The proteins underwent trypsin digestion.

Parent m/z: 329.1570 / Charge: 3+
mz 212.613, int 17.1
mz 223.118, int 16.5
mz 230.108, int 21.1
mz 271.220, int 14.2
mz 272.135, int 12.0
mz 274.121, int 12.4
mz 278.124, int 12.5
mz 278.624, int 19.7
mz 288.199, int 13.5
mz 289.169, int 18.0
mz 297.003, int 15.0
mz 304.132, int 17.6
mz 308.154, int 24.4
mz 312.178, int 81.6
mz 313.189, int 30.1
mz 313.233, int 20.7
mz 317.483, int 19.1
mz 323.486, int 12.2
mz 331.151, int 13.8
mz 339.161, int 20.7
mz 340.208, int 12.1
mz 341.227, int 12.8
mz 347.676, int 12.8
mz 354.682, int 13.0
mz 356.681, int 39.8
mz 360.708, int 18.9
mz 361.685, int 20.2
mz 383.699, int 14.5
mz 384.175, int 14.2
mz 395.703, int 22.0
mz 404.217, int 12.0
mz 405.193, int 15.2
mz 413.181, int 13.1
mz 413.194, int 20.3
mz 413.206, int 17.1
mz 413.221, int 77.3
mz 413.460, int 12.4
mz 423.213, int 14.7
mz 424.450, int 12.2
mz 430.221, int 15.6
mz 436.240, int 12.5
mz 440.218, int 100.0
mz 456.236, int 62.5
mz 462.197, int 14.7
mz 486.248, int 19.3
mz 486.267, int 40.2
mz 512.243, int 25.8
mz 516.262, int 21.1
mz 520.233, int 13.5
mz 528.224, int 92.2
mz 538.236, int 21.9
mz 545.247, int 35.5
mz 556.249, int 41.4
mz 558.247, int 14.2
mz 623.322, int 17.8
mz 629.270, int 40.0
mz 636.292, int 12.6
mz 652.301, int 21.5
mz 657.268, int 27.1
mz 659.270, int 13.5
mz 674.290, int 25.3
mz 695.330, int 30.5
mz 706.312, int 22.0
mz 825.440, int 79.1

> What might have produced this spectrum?
C[Carbamidomethyl]LRDEHR
Estimated confidence: 0.98
Alternative assignments: none in contention

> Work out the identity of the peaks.
y2 = 312.178 | y4 = 556.249 | y4^2 = 278.624 | y5^2 = 356.681 | y6 = 825.440 | y6^2 = 413.221 | b2 = 274.121 | b3 = 430.221 | b4 = 545.247 | b5 = 674.290 | y3-H2O = 423.213 | y4-H2O = 538.236 | y5-NH3 = 695.330 | y5-H2O^2 = 347.676 | y6-H2O^2 = 404.217 | b3-NH3 = 413.194 | b4-NH3 = 528.224 | b5-NH3 = 657.268 | prec-NH3^3 = 323.486 | int. RD = 272.135

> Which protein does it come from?
7-dehydrocholesterol reductase (DHCR7, Q9UBM7), residues 444 to 450.

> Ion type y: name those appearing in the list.
y2, y4, y5 and y6.

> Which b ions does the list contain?
b2, b3, b4 and b5.

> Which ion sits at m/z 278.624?
Assignment for m/z 278.624: y4^2, i.e. the last 4 residues (DEHR), charge 2+.